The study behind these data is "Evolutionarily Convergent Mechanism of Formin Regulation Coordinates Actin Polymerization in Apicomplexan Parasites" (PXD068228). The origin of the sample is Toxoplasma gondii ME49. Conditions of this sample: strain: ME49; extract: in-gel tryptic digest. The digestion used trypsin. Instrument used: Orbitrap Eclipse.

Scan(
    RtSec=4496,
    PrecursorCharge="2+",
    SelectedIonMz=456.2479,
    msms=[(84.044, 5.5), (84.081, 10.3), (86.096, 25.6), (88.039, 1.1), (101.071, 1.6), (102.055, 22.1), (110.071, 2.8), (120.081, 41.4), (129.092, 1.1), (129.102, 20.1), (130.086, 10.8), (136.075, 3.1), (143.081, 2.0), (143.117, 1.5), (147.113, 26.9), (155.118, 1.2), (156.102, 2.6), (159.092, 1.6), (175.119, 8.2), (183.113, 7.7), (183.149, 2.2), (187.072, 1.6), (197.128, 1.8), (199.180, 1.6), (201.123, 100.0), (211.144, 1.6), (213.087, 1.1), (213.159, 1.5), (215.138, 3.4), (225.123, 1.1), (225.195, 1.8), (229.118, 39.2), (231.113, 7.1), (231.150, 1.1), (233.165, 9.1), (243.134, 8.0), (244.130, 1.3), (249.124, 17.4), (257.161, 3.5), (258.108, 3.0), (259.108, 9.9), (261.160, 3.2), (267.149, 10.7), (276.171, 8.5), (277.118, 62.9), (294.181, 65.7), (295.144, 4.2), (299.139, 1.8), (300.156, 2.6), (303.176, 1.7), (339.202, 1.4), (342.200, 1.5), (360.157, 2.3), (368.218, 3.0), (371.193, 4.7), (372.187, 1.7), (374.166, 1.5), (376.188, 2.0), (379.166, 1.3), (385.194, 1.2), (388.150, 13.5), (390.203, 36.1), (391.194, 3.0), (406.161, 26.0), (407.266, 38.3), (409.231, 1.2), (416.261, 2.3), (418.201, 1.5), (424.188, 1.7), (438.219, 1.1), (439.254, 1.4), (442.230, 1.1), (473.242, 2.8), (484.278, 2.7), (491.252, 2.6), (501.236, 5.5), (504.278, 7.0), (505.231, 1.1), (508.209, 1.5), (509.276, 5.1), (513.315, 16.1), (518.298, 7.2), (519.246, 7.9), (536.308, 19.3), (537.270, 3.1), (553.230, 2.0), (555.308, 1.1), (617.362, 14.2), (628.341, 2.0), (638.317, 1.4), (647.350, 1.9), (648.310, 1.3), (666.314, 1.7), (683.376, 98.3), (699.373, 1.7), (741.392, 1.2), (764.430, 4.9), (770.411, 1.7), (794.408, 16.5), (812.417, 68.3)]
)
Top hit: VEFELFK - 0.99
Share of listed intensity explained: 81%; Cleavages seen: 6 of 6; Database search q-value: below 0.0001; From protein: Peptidyl-prolyl cis-trans isomerase (TGME49_230520, A0A125YLU4); Neutral mass: 910.481 Da
Peak annotations: 84.044 [immonium E-18]; 84.081 [immonium K-17]; 86.096 [immonium L/I]; 102.055 [immonium E]; 120.081 [immonium F]; 129.102 [y1-18]; 130.086 [y1-17]; 147.113 [y1]; 201.123 [a2]; 215.138 [internal EL-28]; 225.123 [internal EL-18]; 229.118 [b2]; 233.165 [internal LF-28]; 243.134 [internal EL]; 249.124 [internal EF-28]; 259.108 [internal EF-18]; 261.160 [internal LF]; 276.171 [y2-18]; 277.118 [internal EF]; 294.181 [y2]; 376.188 [b3]; 388.150 [internal EFE-18]; 390.203 [internal FEL]; 406.161 [internal EFE]; 407.266 [y3]; 505.231 [b4]; 518.298 [y4-18]; 519.246 [internal EFEL]; 536.308 [y4]; 537.270 [internal FELF]; 683.376 [y5]; 794.408 [y6-18]; 812.417 [y6]